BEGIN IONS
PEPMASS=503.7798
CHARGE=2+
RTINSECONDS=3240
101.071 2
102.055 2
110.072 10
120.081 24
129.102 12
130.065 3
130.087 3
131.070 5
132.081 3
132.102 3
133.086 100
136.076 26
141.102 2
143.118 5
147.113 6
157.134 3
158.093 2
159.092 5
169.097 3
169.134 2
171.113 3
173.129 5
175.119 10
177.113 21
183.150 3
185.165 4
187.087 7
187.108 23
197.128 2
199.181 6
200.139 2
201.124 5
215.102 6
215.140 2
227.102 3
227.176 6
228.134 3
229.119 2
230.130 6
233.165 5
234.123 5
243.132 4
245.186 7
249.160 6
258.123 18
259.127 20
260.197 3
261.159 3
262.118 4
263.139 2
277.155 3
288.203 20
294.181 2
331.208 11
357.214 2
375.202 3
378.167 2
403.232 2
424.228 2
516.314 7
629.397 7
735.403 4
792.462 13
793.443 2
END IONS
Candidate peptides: {"DVYLLDLR": "confident"}
Molecular formula: C46H75N11O14 | Explained intensity: 24% | Backbone bonds with an ion: 6 of 7 | Organism: Saccharomyces cerevisiae
Explained peaks:
136.076 → imm. Y
158.093 → y1-NH3
175.119 → y1
187.108 → a2
215.102 → b2
288.203 → y2
378.167 → b3
403.232 → y3
516.314 → y4
629.397 → y5
792.462 → y6

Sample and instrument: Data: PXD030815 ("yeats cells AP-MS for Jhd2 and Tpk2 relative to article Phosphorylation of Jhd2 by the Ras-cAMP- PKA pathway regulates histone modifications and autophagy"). Sample origin: Saccharomyces cerevisiae. The study asks how glucose availability, via the Ras-cAMP-PKA pathway, regulates histone H3K4 trimethylation through phosphorylation of the demethylase Jhd2 by the PKA subunit Tpk2. Affinity purification-mass spectrometry of tagged Jhd2 and Tpk2 from yeast was used to find interacting proteins and to map Jhd2 phosphorylation sites (S321, S340). Conditions of this sample: material: affinity-purified protein complexes from cell lysate; medium: YPD rich medium; time: grown to OD600 1.0; extract: anti-FLAG or IgG bead affinity purification, on-bead trypsin digest. Digestion of the proteins employed trypsin. How were the spectra acquired? On Q Exactive HF, using HCD.